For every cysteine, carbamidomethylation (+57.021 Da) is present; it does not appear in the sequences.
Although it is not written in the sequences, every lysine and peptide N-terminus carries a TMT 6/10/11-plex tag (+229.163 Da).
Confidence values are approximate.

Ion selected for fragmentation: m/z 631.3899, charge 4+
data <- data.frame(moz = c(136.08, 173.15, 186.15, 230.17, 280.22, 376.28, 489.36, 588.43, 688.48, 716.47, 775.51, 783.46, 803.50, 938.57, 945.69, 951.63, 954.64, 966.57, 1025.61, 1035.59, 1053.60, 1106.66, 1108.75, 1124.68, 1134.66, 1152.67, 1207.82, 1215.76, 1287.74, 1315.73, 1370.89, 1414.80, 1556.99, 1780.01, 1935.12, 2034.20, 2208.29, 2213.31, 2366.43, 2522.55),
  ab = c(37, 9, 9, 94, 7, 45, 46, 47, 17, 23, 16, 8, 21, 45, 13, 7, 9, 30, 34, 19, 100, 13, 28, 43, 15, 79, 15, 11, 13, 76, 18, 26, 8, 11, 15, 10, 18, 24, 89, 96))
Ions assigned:
| m/z | ion |
|---|---|
| 376.28 | y1 |
| 489.36 | y2 |
| 588.43 | y3 |
| 945.69 | y4 |
| 1108.75 | y5 |
| 1207.82 | y6 |
| 1370.89 | y7 |
| 1556.99 | y9 |
| 716.47 | b2 |
| 803.50 | b3 |
| 966.57 | b4 |
| 1053.60 | b5 |
| 1152.67 | b6 |
| 1315.73 | b7 |
| 1414.80 | b8 |
| 1935.12 | b10 |
| 2034.20 | b11 |
| 1035.59 | b5-H2O |
| 1134.66 | b6-H2O |
| 688.48 | a2 |
| 775.51 | a3 |
| 938.57 | a4 |
| 1025.61 | a5 |
| 1124.68 | a6 |
| 1287.74 | a7 |
| 2522.55 | prec |
| 783.46 | int YVYK |
| 136.08 | Imm-Y |
| 230.17 | whole tag |
Rank 1: KESYSVYVYKVLK (confident, 99%)
Elemental formula: C109[13C]16H200N20[15N]4O29; Error: -1.0 ppm; Cleavages seen: 11 of 12; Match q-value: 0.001; Order not fixed by the main ion series: K1-E2

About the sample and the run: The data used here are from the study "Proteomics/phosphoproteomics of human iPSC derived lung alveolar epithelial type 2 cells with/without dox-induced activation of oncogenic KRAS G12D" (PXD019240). The sample derives from Homo sapiens. Sample details: strain: iPSC line with NKX2-1 GFP and SFTPC tdTomato reporters; material: iPSC-derived alveolar epithelial type 2 cells; genotype: doxycycline-inducible KRAS G12D in AAVS1; extract: whole proteome; tmt mix: doxycycline vs vehicle. The proteins had been digested by trypsin. Measured on Q Exactive HF-X. Multiply charged fragments may be listed at their singly charged m/z, since the data were charge-deconvoluted.